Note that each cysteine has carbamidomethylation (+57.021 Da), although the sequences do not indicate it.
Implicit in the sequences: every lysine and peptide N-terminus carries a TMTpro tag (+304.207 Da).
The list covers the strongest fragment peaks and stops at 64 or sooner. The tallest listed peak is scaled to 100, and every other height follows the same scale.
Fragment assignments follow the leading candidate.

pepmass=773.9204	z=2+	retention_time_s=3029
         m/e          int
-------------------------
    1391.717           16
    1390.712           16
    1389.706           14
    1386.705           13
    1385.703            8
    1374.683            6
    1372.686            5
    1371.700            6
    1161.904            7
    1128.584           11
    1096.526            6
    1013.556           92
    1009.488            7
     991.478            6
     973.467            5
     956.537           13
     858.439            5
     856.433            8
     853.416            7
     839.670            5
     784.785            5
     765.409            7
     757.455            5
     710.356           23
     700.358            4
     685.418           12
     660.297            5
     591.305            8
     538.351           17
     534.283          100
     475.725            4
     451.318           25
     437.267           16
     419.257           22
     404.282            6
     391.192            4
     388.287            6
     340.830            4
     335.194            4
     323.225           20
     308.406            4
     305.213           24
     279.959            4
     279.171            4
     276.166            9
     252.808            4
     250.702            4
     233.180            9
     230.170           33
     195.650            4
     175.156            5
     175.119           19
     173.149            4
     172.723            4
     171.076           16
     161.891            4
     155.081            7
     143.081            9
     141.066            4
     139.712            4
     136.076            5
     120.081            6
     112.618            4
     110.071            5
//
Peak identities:
- b2, 534.283
- y7, 1013.556
- y1, 451.318
- cleaved tag, 305.213
- b1, 419.257
- y2, 538.351
- y6, 956.537
- y3, 685.418
- y8, 1128.584
- b3, 591.305
- prec-17^2, 765.409
- GP internal, 155.081
- b7, 1009.488
- b8, 1096.526
- imm. F, 120.081
- b7-18, 991.478
Sequence: NN[+0.9840]GPSSFSK (secure, 99%)
Modifications: deamidation on N2
Calculated monoisotopic mass: 1545.8284 Da
Precursor mass error: -1.4 ppm
Cleavages seen: 6 of 8
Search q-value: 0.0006

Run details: Source species: Homo sapiens. The peptides result from digestion with trypsin. Spectra were acquired by HCD fragmentation; the instrument was Orbitrap Exploris 480.